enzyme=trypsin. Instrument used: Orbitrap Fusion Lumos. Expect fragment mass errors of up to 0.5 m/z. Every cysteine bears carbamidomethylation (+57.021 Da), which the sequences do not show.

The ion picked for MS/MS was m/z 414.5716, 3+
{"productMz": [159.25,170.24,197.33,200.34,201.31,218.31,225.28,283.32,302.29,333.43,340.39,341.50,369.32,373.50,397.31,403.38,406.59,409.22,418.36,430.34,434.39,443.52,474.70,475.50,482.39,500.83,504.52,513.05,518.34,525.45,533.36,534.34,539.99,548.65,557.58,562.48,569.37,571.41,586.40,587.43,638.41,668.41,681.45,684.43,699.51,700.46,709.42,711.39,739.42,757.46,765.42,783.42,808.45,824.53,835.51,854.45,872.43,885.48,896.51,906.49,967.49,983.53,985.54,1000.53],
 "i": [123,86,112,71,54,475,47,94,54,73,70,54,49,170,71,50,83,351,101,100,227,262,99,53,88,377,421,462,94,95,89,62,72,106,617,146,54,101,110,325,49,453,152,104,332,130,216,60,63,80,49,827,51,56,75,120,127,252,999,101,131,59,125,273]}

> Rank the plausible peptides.
KLDWLRPDAK, confident, 99%

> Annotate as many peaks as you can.
557.58 [y9++], 218.31 [y2], 513.05 [b8++], 500.83 [y8++], 699.51 [y6], 1000.53 [y8], 443.52 [y7++], 885.48 [y7], 434.39 [y7-H2O++], 700.46 [y6 isotope], 159.25 [immonium W], 586.40 [y5], 548.65 [b9++ or y9-H2O++], 430.34 [y4], 525.45 [b4-H2O], 406.59 [b6++], 983.53 [y8-NH3], 569.37 [y5-NH3], 638.41 [b5-H2O], 225.28 [b2-NH3]

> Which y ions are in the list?
y2, y4, y5, y6, y7, y8 and y9.

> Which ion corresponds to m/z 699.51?
m/z 699.51 is assigned as y6, that is, the last 6 residues (LRPDAK), charge 1+.

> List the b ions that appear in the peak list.
b6 and b8.